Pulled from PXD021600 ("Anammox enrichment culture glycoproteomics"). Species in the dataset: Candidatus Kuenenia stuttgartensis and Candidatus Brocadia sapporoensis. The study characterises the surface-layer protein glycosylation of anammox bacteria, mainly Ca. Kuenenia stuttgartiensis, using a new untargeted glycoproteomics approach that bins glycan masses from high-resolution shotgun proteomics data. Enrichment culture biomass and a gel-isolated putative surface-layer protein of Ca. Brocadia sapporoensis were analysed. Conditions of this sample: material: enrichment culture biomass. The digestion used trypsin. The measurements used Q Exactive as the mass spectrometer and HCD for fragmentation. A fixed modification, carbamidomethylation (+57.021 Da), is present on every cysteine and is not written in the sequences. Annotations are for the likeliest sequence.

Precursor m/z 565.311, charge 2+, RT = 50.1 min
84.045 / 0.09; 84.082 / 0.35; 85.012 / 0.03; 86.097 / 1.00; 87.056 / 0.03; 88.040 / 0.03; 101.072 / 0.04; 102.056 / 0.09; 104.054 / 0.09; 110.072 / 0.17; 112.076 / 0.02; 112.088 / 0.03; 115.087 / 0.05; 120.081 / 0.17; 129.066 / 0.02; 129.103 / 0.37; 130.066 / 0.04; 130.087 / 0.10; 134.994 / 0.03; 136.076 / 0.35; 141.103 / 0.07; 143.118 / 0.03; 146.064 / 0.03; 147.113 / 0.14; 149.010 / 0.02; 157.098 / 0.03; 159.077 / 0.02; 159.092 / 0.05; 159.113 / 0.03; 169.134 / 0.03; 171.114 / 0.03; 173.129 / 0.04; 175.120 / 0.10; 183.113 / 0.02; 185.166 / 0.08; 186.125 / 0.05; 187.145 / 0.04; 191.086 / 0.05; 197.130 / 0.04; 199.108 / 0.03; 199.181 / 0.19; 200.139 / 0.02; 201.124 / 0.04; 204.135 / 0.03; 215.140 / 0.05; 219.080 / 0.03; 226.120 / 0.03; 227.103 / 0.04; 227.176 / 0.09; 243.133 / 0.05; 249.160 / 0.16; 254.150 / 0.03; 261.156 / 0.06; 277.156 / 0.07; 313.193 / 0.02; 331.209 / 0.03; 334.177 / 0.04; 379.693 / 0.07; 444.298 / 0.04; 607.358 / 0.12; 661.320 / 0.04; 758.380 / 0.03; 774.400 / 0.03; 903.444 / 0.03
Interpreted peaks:
y1	147.113
y2	261.156
y6	661.320
y7	774.400
y8	903.444
b2	227.176
y1-H2O	129.103
y1-NH3	130.087
a2	199.181
immonium E-H2O	84.045
immonium K-NH3	84.082
immonium L/I	86.097
immonium N	87.056
immonium D	88.040
immonium E	102.056
Matches: {"ILELADDVNK": "very high"}
Formula: C49H84N12O18; Intensity explained: 49%; Cleavages seen: 5 of 9; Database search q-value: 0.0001; Observed mass: 1128.607 Da